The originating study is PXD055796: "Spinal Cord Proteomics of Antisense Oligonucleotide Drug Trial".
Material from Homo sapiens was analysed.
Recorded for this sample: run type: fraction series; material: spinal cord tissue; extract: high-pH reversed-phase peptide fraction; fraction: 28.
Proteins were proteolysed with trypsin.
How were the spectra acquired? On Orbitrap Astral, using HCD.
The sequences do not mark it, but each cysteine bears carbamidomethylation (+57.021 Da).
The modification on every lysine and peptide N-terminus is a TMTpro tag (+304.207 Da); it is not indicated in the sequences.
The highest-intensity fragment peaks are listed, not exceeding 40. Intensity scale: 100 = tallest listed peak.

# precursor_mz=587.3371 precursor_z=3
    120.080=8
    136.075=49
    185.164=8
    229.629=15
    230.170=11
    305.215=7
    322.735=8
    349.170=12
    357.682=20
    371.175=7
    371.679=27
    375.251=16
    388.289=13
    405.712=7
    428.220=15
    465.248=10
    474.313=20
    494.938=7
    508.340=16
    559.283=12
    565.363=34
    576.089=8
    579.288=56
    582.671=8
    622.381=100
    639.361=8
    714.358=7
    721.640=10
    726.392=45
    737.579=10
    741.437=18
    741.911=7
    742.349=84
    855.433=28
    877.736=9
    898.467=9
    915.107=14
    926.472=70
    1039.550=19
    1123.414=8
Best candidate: CNYLALVGGGK 0.99
Elemental formula: C66[13C]14H132N16[15N]4O21S
Explained intensity: 57%
Bonds covered: 9 of 10
Protein: WD repeat domain phosphoinositide-interacting protein 3 (WDR45B, Q5MNZ6)
Residues the ladder does not order: G10-K11
Peak assignments:
136.075,immonium Y
305.215,tag ion
465.248,b1
508.340,y2
565.363,y3
579.288,b2
622.381,y4
714.358,a3
742.349,b3
855.433,b4
926.472,b5
1039.550,b6